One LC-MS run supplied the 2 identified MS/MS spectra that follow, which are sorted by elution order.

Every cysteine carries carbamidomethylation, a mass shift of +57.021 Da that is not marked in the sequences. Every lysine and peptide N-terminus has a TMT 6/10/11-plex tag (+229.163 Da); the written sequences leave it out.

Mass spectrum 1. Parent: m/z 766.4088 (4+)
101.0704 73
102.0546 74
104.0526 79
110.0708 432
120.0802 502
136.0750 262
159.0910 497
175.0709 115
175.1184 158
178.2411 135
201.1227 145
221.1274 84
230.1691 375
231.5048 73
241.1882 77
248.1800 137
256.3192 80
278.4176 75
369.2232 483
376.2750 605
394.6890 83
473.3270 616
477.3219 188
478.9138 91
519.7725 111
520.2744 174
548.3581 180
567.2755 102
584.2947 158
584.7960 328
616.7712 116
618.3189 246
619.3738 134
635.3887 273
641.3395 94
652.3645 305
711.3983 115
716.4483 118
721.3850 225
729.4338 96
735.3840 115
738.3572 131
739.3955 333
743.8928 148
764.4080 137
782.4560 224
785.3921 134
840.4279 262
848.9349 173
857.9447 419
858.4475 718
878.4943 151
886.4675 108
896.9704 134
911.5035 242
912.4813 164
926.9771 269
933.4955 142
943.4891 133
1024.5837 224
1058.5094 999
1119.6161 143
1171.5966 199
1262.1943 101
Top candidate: LYGSNLLEHTEIDHWLEFSATK selected as M+1
How sure: 0.99
Other possibilities: none
Calculated monoisotopic mass: 3060.5962 Da
Intensity explained: 42%
Backbone bonds with an ion: 11 of 21
Fragment ions: 858.4475 [b(13)^2 13C]; 376.2750 [y(1)]; 120.0802 [imm F]; 159.0910 [imm W]; 110.0708 [imm H]; 857.9447 [b(13)^2]; 230.1691 [cleaved tag]; 635.3887 [y(4)]; 136.0750 [imm Y]; 911.5035 [y(6)]; 782.4560 [y(5)]; 1024.5837 [y(7)]; 477.3219 [y(2)]; 548.3581 [y(3)]; 848.9349 [b(13)-H2O^2]; 743.8928 [b(11)^2]; 1119.6161 [b(8)]; 764.4080 [b(5)]; 735.3840 [b(11)-NH3^2]; 102.0546 [imm E]

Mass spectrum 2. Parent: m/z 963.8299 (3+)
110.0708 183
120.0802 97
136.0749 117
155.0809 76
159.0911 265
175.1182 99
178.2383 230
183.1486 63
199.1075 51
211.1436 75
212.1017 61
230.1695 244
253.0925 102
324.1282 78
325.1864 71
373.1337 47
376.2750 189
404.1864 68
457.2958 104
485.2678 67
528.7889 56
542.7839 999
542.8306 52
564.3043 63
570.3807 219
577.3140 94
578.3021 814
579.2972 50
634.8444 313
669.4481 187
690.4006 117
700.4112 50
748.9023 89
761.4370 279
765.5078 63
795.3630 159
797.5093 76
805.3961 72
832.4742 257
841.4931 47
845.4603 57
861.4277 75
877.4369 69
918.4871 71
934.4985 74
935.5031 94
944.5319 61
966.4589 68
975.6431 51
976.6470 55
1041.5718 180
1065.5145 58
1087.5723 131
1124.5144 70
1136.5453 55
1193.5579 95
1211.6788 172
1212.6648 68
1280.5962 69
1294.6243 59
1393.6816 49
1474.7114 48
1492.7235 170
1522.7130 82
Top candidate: NILVQEDLGWPTGLTIDYLN[Deamidated]NDR
How sure: 0.90
Other possibilities: none
Calculated monoisotopic mass: 2888.4759 Da
Error: -2.8 ppm
Intensity explained: 27%
Backbone bonds with an ion: 12 of 22
Fragment ions: 159.0911 [imm W]; 230.1695 [cleaved tag]; 570.3807 [b(3)]; 669.4481 [b(4)]; 1041.5718 [b(7)]; 1211.6788 [b(9)]; 1492.7235 [y(13)]; 795.3630 [y(6)]; 136.0749 [imm Y]; 457.2958 [b(2)]; 175.1182 [y(1)]; 797.5093 [b(5)]; 1124.5144 [y(9)]; 404.1864 [y(3)]; 1294.6243 [y(11)]; 1474.7114 [y(13)-H2O]; 373.1337 [int QED]

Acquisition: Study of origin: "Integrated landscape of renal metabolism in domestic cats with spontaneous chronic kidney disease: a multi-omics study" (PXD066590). Sample organism: Felis catus. Recorded for this sample: material: kidney cortex. Protein digestion was performed with trypsin. The mass spectrometer was Orbitrap Fusion Lumos.